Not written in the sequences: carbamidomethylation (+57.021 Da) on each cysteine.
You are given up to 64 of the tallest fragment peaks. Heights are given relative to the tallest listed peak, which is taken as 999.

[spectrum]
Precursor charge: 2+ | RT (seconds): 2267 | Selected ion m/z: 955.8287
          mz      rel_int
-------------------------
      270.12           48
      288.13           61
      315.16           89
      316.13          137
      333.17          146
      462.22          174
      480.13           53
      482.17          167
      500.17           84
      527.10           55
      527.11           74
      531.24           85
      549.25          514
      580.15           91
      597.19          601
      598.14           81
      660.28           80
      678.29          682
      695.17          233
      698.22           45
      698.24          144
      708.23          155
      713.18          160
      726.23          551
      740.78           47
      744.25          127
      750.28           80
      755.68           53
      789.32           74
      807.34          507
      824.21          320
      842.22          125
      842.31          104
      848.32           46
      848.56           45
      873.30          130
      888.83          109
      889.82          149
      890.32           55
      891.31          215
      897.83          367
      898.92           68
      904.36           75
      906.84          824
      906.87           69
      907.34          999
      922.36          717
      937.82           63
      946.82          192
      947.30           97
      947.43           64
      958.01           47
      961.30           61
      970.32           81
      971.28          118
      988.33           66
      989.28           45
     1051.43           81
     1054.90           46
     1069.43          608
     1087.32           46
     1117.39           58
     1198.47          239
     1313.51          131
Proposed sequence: EWS[+79.9663]DDEFDEESEEGK, near certain
Modified residues: phosphorylation on S3 | Formula: C76H104N17O39P | Calculated mass: 1909.6415 Da | Explained intensity: 69% | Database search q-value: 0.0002 | From protein: Serine/threonine-protein kinase OSR1 (OXSR1, O95747) | Residues: 337-351 | Organism: Homo sapiens | Specificity: one end was not made by the enzyme | Order not fixed by the main ion series: S3-D4, E13-K15
Fragment assignments: a_2 288.13 | y_3-18 315.16 | b_2 316.13 | y_3 333.17 | y_4 462.22 | b_4-98 500.17 | y_5-18 531.24 | y_5 549.25 | b_4-18 580.15 | y_6-18 660.28 | y_6 678.29 | b_5-18 695.17 | b_5 713.18 | b_6-98 744.25 | y_7-18 789.32 | y_7 807.34 | b_6-18 824.21 | b_6 842.22 | y_14-98^2 842.31 | y_14^2 891.31 | y_8-18 904.36 | precursor-98^2 906.84 | precursor-98^2 M+1 907.34 | y_8 922.36 | precursor-18^2 946.82 | precursor-17^2 947.30 | a_7 961.30 | b_7-18 971.28 | b_7 989.28 | y_9-18 1051.43 | y_9 1069.43 | y_10 1198.47 | y_11 1313.51

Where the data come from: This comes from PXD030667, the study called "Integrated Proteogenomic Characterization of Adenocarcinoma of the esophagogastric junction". This one is from Homo sapiens. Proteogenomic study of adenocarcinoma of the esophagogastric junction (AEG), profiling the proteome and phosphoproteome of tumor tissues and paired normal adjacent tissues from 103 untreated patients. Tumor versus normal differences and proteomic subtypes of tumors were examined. Peptides were produced with trypsin as the protease. Recorded on autoflex.